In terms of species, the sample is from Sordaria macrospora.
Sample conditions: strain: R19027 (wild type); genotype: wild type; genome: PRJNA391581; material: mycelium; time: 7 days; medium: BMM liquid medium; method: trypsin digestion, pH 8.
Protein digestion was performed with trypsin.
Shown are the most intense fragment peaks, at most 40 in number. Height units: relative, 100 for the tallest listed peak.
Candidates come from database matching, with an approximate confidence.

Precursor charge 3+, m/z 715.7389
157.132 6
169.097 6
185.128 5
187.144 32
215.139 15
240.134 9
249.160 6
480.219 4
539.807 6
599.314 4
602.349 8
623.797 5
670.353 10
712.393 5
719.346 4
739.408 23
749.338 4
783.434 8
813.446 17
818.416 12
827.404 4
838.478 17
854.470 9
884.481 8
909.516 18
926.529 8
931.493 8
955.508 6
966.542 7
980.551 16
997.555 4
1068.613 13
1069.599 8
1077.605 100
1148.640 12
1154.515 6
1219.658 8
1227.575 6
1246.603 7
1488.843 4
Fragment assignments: LA-CO internal (157.132) | AP internal (169.097) | LA internal (185.128) | a2 (187.144) | b2 (215.139) | AAP internal (240.134) | VHDQ internal (480.219) | y5 (602.349) | y6 (739.408) | b8 (813.446) | y7 (838.478) | y8 (909.516) | b9 (926.529) | y9 (980.551) | y10 (1077.605) | y11 (1148.640) | y15 (1488.843)
Possible identities:
#1 TLAENKGVIAAPAAVHDQVIK (prob. 0.99)
Modified residues: none; Molecular formula: C95H161N27O29; Precursor error: -0.2 ppm; Matched intensity: 65%; Organism: Sordaria macrospora; Neutral mass: 2144.195 Da; Order not shown by the fragments: T1-L2, A3-K6, G7-V8, D17-K21